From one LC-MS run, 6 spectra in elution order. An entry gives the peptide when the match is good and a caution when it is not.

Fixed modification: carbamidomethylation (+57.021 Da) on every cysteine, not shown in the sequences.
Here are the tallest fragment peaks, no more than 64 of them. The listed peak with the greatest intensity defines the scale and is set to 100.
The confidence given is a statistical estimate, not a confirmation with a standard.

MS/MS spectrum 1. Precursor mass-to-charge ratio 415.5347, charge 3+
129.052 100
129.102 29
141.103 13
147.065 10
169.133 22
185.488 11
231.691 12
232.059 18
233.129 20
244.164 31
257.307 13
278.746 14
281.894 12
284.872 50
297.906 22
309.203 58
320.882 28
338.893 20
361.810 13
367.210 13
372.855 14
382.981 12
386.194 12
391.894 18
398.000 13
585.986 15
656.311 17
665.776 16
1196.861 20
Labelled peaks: y(2) = 244.164; y(1)-H2O = 129.102
Interpretation: KNSDDAPWSPK (low, 45%)

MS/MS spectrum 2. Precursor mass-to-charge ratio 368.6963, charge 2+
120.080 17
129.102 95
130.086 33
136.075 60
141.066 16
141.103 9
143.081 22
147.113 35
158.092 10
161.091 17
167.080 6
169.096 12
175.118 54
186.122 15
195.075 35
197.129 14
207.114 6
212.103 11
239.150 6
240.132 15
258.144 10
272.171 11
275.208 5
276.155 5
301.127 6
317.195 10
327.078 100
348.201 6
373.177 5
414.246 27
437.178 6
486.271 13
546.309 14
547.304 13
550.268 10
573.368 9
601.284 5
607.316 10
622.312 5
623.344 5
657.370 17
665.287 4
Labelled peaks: -
Interpretation: no peptide assigned

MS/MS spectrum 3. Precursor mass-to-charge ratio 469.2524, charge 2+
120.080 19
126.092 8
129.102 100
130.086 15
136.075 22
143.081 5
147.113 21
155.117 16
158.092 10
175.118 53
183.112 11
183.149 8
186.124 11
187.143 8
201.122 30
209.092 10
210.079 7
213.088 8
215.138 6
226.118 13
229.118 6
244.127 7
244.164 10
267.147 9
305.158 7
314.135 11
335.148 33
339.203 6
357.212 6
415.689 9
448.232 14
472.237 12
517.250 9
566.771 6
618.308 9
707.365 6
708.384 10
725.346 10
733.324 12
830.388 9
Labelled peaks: -
Interpretation: no peptide assigned

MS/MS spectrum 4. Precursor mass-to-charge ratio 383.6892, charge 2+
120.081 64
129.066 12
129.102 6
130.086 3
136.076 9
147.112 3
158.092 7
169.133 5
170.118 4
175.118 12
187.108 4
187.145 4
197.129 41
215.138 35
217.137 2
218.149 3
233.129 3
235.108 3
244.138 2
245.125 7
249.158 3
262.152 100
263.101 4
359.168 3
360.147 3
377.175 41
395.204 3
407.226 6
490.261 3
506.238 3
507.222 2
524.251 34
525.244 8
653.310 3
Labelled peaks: -
Interpretation: no reliable match

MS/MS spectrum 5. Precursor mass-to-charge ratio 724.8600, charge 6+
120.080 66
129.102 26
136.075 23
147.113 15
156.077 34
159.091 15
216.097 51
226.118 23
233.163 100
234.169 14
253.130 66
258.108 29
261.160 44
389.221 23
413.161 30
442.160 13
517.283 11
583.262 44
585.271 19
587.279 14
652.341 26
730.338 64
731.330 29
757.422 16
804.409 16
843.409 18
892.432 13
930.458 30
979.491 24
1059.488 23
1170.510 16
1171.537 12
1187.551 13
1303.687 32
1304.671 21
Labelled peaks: -
Interpretation: none found

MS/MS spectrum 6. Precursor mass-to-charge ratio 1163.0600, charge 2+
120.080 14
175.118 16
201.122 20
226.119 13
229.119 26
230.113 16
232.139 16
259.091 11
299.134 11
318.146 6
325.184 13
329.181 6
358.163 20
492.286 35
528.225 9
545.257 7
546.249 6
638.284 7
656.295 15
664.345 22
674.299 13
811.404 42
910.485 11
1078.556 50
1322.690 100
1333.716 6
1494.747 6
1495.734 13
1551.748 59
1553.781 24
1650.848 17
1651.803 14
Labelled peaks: -
Interpretation: unidentified

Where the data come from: Origin (species): Rattus norvegicus. The study asks how sympathetic neurons affect cardiomyocyte network dynamics and conduction, using neonatal rat cardiomyocyte monocultures and sympathetic stellate neuron–cardiomyocyte co-cultures. Label-free proteomics compared co-cultures with myocyte monocultures. Only the co-culture runs are in this set. enzyme=trypsin. Run on Q Exactive.